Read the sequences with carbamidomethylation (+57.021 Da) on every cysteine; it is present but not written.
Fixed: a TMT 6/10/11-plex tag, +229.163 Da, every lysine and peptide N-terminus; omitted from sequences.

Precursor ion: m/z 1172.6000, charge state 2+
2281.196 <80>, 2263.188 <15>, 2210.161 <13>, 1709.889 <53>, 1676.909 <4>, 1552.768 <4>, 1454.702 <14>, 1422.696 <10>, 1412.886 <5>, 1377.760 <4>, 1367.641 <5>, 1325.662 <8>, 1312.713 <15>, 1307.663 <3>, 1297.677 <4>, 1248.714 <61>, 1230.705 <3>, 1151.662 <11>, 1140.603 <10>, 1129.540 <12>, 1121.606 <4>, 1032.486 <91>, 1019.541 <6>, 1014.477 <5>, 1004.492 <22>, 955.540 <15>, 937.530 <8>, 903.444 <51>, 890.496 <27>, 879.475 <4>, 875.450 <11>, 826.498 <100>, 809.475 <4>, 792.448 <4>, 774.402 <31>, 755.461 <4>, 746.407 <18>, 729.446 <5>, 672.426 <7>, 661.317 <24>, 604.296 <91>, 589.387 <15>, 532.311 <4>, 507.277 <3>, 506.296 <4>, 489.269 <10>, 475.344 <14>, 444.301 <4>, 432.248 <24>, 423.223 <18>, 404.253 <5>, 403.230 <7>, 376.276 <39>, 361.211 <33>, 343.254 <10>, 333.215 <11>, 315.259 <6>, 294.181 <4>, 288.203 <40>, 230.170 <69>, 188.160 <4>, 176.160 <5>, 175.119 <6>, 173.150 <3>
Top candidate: MAGDGLEEPPVEPGM[+15.9949]NVK
Match probability: 99%
Other contenders: none
Precursor mass error: -0.1 ppm
Share of listed intensity explained: 74%
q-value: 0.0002
Observed mass: 2343.185 Da
Fragment assignments:
2281.196 <80> [?], 2263.188 <15> [?], 2210.161 <13> [?], 1709.889 <53> [?], 1676.909 <4> [y14-CH4SO], 1552.768 <4> [?], 1454.702 <14> [b12], 1422.696 <10> [?], 1412.886 <5> [?], 1377.760 <4> [y11-CH4SO], 1367.641 <5> [?], 1325.662 <8> [b11], 1312.713 <15> [y10], 1307.663 <3> [?], 1297.677 <4> [?], 1248.714 <61> [y10-CH4SO], 1230.705 <3> [?], 1151.662 <11> [y9-CH4SO], 1140.603 <10> [p-CH4SO^2], 1129.540 <12> [b9], 1121.606 <4> [?], 1032.486 <91> [b8], 1019.541 <6> [y7], 1014.477 <5> [b8-H2O], 1004.492 <22> [a8], 955.540 <15> [y7-CH4SO], 937.530 <8> [?], 903.444 <51> [b7], 890.496 <27> [y6], 879.475 <4> [?], 875.450 <11> [a7], 826.498 <100> [y6-CH4SO], 809.475 <4> [?], 792.448 <4> [?], 774.402 <31> [b6], 755.461 <4> [?], 746.407 <18> [a6], 729.446 <5> [y5-CH4SO], 672.426 <7> [y4-CH4SO], 661.317 <24> [b5], 604.296 <91> [b4], 589.387 <15> [y3], 532.311 <4> [?], 507.277 <3> [?], 506.296 <4> [?], 489.269 <10> [b3], 475.344 <14> [y2], 444.301 <4> [?], 432.248 <24> [b2], 423.223 <18> [internal EPPV], 404.253 <5> [a2], 403.230 <7> [?], 376.276 <39> [y1], 361.211 <33> [b1], 343.254 <10> [?], 333.215 <11> [a1], 315.259 <6> [?], 294.181 <4> [internal PPV], 288.203 <40> [?], 230.170 <69> [tag ion], 188.160 <4> [?], 176.160 <5> [?], 175.119 <6> [?], 173.150 <3> [?]

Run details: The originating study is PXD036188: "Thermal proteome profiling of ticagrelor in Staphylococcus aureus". Sample: Staphylococcus aureus. Experimental condition: tmt mix: ticagrelor doses and temperatures (2D thermal proteome profiling). Proteins were digested with trypsin. MS used: Q Exactive.